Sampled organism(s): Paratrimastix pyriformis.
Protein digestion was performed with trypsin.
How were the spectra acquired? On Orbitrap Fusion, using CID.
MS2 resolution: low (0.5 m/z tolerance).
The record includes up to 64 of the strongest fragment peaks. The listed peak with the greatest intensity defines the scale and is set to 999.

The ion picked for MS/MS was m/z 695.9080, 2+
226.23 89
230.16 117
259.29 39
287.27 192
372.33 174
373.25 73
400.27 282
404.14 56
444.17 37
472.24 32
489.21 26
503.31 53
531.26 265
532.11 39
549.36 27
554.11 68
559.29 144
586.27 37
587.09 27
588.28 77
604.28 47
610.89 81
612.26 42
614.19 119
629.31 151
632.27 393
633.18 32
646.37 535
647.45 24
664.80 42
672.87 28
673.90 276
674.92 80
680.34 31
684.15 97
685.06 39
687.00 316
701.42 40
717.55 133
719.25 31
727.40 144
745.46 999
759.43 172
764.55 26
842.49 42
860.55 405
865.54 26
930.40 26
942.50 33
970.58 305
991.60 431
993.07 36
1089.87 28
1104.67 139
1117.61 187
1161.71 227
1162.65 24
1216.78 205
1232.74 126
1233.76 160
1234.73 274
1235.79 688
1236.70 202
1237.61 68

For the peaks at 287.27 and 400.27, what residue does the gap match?
The step is 113.00; leucine or isoleucine (L/I) has residue mass 113.08 and matches it.

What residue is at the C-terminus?
The residue is arginine (R).

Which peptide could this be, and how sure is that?
[+229.1629]-GLMTLPQFVR
Confidence in the match: 0.99
Close rivals: none found

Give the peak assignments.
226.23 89 ?
230.16 117 ?
259.29 39 a1
287.27 192 b1
372.33 174 a2
373.25 73 ?
400.27 282 b2
404.14 56 y3-NH3
444.17 37 ?
472.24 32 ?
489.21 26 ?
503.31 53 a3
531.26 265 b3 or y4-H2O
532.11 39 ?
549.36 27 y4
554.11 68 ?
559.29 144 ?
586.27 37 ?
587.09 27 ?
588.28 77 ?
604.28 47 a4
610.89 81 ?
612.26 42 ?
614.19 119 ?
629.31 151 y5-NH3
632.27 393 b4
633.18 32 b4 isotope
646.37 535 y5
647.45 24 y5 isotope
664.80 42 ?
672.87 28 ?
673.90 276 ?
674.92 80 ?
680.34 31 ?
684.15 97 ?
685.06 39 ?
687.00 316 prec-H2O(2+)
701.42 40 ?
717.55 133 ?
719.25 31 ?
727.40 144 b5-H2O
745.46 999 b5
759.43 172 y6
764.55 26 ?
842.49 42 ?
860.55 405 y7
865.54 26 ?
930.40 26 ?
942.50 33 ?
970.58 305 b7
991.60 431 y8
993.07 36 ?
1089.87 28 ?
1104.67 139 y9
1117.61 187 b8
1161.71 227 ?
1162.65 24 ?
1216.78 205 b9
1232.74 126 ?
1233.76 160 ?
1234.73 274 ?
1235.79 688 ?
1236.70 202 ?
1237.61 68 ?